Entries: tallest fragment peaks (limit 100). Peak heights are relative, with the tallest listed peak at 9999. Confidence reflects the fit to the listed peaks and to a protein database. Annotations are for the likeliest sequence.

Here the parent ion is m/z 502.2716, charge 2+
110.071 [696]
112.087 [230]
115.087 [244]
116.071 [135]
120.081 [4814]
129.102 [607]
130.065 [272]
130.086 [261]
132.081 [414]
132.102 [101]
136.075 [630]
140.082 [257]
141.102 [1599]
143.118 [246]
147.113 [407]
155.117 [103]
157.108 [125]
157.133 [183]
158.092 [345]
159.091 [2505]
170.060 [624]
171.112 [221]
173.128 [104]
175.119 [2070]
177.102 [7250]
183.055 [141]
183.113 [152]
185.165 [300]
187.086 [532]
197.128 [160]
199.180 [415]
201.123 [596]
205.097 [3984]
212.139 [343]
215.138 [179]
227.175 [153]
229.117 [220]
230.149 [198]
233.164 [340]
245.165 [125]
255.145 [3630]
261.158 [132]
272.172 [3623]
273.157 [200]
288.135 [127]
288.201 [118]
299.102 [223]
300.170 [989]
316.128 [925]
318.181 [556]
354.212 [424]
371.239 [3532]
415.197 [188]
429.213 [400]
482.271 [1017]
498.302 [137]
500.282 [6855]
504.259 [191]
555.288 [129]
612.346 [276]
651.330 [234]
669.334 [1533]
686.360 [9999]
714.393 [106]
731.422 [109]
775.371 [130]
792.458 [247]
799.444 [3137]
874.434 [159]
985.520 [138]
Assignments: 175.12 y1+ +R; 272.17 y2+ +P; 371.24 y3+ +V; 500.28 y4+ +E; 686.36 y5+ +W; 799.44 y6+ +L; 205.10 b2+ +GF; 318.18 b3+ +L; 504.26 b4+ +W; 157.11 y1-H2O+; 158.09 y1-NH3+; 255.15 y2-NH3+; 354.21 y3-NH3+; 482.27 y4-H2O+; 669.33 y5-NH3+; 187.09 b2-H2O+; 300.17 b3-H2O+; 177.10 a2+; 197.13 VP internal; 201.12 EV-CO internal; 229.12 EV internal; 233.16 FL-CO internal; 261.16 FL internal; 288.14 WE-CO internal; 316.13 WE internal; 415.20 WEV internal; 429.21 LWE internal; 112.09 imm. R-NH3; 120.08 imm. F; 159.09 imm. W
Possible peptides: {"GFLWEVPR": "very high"}
Modifications: none
Molecular formula: C49H70N12O11
Backbone bonds with an ion: 6 of 7
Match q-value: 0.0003
Precursor neutral mass: 1002.529 Da

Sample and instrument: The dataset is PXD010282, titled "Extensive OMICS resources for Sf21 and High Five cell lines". Species listed for the study: Spodoptera frugiperda and Trichoplusia ni. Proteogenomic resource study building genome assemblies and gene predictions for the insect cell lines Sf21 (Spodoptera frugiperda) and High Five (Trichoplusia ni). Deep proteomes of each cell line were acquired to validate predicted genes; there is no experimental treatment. Conditions of this sample: strain: Sf21; material: cells; extract: tryptic peptides, high pH reversed-phase prefractionated; method: MaxQuant Andromeda peak list, HCD FTMS. The digestion used trypsin. The peak lists were processed by MaxQuant, which moves fragments of known charge to their 1+ m/z.